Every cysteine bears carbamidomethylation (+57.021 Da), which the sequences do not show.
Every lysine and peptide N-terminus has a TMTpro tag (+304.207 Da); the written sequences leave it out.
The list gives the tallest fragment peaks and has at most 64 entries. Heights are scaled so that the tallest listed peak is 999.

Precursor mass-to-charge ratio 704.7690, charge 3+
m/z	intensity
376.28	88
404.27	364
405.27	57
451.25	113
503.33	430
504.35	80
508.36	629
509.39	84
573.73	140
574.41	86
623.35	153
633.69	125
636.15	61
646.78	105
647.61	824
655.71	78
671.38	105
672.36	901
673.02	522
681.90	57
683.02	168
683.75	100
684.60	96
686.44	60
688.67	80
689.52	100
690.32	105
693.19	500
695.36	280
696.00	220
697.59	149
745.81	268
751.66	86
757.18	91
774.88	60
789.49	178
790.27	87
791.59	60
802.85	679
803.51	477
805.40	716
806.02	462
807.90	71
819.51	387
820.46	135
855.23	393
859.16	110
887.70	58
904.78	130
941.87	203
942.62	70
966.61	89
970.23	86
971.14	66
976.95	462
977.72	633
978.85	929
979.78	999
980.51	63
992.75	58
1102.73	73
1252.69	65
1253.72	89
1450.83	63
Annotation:
376.28,a1
404.27,b1
405.27,b1 isotope
451.25,y1
503.33,b2
504.35,b2 isotope
508.36,y2
509.39,y2 isotope
573.73,b6 2+
623.35,y3
647.61,b7 2+
686.44,a5
696.00,b8 2+
745.81,b9 2+
757.18,y9 2+
802.85,b10 2+
805.40,y10 2+
819.51,y5
820.46,y5 isotope
855.23,y11 2+
966.61,y6
ID: VVPGGKFPVDGK
Match probability: 99%
Modified residues: only the fixed ones | Calculated monoisotopic mass: 2111.2924 Da | Matched intensity: 39% | Bond coverage: 9 of 11 | Organism: Homo sapiens

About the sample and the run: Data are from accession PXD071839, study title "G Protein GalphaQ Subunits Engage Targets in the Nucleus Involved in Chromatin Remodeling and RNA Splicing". Sample source (organism): Homo sapiens. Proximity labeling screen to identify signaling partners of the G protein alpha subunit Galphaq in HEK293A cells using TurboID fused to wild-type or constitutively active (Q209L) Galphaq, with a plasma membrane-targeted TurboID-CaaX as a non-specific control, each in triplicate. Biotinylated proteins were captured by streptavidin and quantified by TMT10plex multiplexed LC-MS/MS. Enzymatic digestion was performed using trypsin. Instrument = Orbitrap Fusion; fragmentation = CID. Fragment masses are of low resolution, good to about 0.5 m/z.